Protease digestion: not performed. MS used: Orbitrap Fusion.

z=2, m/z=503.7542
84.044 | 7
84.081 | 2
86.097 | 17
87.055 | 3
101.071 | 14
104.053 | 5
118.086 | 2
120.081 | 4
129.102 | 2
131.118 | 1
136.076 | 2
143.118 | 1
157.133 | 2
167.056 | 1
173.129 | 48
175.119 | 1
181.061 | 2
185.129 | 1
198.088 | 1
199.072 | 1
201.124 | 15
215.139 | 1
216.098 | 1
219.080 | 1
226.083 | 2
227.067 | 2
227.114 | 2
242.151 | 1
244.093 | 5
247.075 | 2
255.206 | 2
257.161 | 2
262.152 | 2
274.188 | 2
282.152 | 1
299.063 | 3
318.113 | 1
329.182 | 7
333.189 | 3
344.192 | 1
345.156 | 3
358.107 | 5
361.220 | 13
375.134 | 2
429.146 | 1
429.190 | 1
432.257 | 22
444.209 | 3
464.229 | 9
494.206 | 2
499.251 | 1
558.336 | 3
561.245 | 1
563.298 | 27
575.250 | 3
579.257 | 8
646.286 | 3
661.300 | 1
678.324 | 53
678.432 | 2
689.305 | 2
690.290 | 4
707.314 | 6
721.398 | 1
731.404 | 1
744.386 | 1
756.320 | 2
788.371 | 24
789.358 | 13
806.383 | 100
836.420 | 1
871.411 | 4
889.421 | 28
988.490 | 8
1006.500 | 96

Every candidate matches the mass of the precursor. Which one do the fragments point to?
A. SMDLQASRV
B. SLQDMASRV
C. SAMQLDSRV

Best fit: B
Counting the matched b and y ions gives 8 for A, 14 for B and 5 for C.

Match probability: 0.99
Ion assignments: 84.04: immonium Q-NH3 | 86.10: immonium L/I | 101.07: immonium Q | 104.05: immonium M | 118.09: y1 | 173.13: a2 | 201.12: b2 | 216.10: internal QD-CO | 219.08: internal DM-CO | 242.15: internal LQ | 244.09: internal QD | 247.08: internal DM | 257.16: y2-NH3 | 274.19: y2 | 282.15: y5^2 | 318.11: internal DMA | 329.18: b3 | 344.19: y3-NH3 | 361.22: y3 | 375.13: internal QDM | 432.26: y4 | 444.21: b4 | 563.30: y5 | 575.25: b5 | 646.29: b6 | 661.30: y6-NH3 | 678.32: y6 | 788.37: y7-H2O | 789.36: y7-NH3 | 806.38: y7 | 871.41: b8-H2O | 889.42: b8 | 1006.50: precursor